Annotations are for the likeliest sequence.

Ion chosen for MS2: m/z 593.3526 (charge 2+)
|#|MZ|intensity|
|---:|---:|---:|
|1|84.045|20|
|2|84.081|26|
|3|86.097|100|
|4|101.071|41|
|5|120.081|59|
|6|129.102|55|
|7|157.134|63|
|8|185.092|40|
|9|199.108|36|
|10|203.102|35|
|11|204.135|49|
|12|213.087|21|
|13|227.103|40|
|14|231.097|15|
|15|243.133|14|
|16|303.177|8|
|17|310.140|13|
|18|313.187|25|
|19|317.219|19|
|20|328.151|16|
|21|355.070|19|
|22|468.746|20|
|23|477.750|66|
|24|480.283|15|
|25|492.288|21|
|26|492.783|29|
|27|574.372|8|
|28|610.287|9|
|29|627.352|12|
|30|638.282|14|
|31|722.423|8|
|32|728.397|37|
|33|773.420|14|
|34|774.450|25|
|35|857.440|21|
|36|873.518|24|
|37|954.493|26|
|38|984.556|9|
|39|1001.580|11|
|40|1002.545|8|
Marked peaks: 574.372 is y4 | 774.450 is y6 | 873.518 is y7 | 1001.580 is y8 | 313.187 is b3 | 129.102 is y1-H2O | 984.556 is y8-NH3 | 492.288 is y8-H2O++ | 492.783 is y8-NH3++ | 157.134 is a2 | 84.045 is imm E-H2O | 84.081 is imm K-NH3 | 86.097 is imm L/I | 101.071 is imm Q
Peptide call: ALQVAEWLKK
Conf.: 90%
Calculated mass: 1184.6917 Da
Precursor error: -0.9 ppm
Cleavages seen: 4 of 9
Protein match: HAUS augmin-like complex subunit 1 (Haus1, Q8BHX1)
Position in protein: 8-17
Neutral mass: 1184.691 Da
Likely also present: ETPETFYIGK, 2+, precursor 592.79. Ions: 204.135 is y2 | 231.097 is b2 | 317.219 is y3 | 328.151 is b3 | 480.283 is y4 | 627.352 is y5 | 728.397 is y6 | 857.440 is y7 | 954.493 is y8

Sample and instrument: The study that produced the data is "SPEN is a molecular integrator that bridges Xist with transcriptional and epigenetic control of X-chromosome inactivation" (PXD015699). Sample species: Mus musculus. Experimental condition: material: nuclear extract; extract: GFP-trap immunoprecipitate. Protein cleavage by trypsin. Precursors were fragmented using HCD; instrument: Q Exactive HF-X.